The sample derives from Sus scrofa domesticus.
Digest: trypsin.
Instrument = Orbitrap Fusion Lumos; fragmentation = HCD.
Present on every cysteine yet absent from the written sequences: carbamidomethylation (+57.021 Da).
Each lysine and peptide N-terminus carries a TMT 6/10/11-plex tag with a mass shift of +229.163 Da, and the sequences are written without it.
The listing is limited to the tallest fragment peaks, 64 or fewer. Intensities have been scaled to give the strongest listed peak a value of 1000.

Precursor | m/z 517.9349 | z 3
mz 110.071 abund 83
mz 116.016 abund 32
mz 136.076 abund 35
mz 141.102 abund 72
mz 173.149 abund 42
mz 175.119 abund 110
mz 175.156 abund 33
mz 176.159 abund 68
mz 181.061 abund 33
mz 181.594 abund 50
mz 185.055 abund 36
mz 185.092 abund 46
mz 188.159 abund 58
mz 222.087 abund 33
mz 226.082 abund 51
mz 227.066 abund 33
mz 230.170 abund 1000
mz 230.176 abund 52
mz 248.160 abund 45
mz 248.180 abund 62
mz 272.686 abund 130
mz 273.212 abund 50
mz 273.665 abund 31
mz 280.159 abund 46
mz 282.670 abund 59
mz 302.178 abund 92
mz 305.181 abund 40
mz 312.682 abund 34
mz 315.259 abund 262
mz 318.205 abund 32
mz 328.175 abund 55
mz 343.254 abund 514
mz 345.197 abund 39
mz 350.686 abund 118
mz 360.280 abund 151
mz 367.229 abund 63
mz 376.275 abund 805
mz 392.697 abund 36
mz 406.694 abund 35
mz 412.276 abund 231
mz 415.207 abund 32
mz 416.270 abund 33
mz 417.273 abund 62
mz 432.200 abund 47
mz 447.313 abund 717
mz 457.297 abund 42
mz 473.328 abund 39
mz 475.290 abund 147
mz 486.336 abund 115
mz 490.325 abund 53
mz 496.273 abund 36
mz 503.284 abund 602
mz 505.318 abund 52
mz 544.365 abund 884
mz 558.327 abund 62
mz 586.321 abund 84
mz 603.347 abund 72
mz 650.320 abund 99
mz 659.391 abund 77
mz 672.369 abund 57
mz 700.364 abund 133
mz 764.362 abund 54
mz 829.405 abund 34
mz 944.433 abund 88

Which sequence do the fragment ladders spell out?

Converting the precursor at m/z 517.9349 (3+) to neutral mass gives 1550.783 Da.

y ions: C-terminus first, starting mass water plus a proton (19.018):
y1 376.275: +357.257 = K(+229.16)
y2 447.313: +71.038 = A
y3 544.365: +97.052 = P
y4 659.391: +115.026 = D
Interval from the last y ion to the full peptide (MH+): 892.40 = an unassigned stretch

Series: b; read from: N-terminus; start: a proton (1.007):
b1 343.254: +342.247 = L/I with the terminal +229.16
b2 503.284: +160.030 = C(+57.02)
b3 650.320: +147.036 = M(+15.99)
b4 764.362: +114.042 = N

The complement of y 659.391 lies 129.04 from b 764.362: E

ICM(+15.99)NEDPAK matches; calculated mass 1550.784 Da. The steps do not tell L from I, so the letters chosen there are not shown by the ladders.

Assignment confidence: almost certain
Interpreted peaks: [(376.275, "y1 +K"), (447.313, "y2 +A"), (544.365, "y3 +P"), (272.686, "y3 2+"), (659.391, "y4 +D"), (343.254, "b1 +I"), (503.284, "b2 +C"), (650.320, "b3 +M(+15.99)"), (764.362, "b4 +N"), (586.321, "b3-CH4SO"), (700.364, "b4-CH4SO"), (829.405, "b5-CH4SO"), (944.433, "b6-CH4SO"), (315.259, "a1"), (475.290, "a2"), (230.170, "whole tag")]